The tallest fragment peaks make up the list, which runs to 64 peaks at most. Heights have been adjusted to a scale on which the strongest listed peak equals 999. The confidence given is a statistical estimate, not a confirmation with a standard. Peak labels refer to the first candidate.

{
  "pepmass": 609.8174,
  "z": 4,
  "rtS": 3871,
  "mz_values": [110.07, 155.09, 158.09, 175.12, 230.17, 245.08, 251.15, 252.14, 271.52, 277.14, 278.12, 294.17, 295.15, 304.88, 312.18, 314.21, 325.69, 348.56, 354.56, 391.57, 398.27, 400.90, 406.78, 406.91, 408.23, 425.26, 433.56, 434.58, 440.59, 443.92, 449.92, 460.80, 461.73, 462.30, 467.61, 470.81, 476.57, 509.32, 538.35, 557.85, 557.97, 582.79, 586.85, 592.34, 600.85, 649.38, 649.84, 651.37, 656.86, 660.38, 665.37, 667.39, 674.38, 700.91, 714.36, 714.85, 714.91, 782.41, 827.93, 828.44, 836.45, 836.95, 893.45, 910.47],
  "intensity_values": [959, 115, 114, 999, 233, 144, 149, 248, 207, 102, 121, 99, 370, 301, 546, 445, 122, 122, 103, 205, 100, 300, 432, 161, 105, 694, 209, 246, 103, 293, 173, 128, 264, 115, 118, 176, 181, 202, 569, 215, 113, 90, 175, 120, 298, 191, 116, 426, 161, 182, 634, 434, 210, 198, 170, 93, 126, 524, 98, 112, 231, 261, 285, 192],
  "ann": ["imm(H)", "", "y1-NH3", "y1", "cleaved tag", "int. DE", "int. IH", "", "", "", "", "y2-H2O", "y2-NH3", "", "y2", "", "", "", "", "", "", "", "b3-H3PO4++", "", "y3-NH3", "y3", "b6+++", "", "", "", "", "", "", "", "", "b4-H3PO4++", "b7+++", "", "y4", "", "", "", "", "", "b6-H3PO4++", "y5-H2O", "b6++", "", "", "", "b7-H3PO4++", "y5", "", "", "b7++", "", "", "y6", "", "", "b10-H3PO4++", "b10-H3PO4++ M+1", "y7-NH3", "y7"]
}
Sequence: [+229.1629]-RK[+229.1629]S[+79.9663]QMEEVQDELIHR
Match probability: 99%
Modified residues: a TMT 6/10/11-plex tag on the N-terminus, a TMT 6/10/11-plex tag on K2 and phosphorylation on S3
Precursor mass error: +0.3 ppm
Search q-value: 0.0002
Precursor neutral mass: 2435.240 Da

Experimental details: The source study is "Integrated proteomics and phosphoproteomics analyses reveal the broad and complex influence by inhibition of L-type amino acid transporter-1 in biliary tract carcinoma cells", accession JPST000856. The specimen is from Homo sapiens. Cells treated with JPH203 for 1 day; proteins digested, TMT-labelled, phosphopeptides enriched by immobilized metal affinity chromatography (IMAC) or whole proteome analysed; fractionated; LC-MS/MS on Q Exactive with MS2-based TMT quantitation. The sample: strain: HuCCT1; material: biliary tract cancer cells; extract: IMAC phosphopeptide enrichment. Proteolysis: trypsin. Spectra from Q Exactive.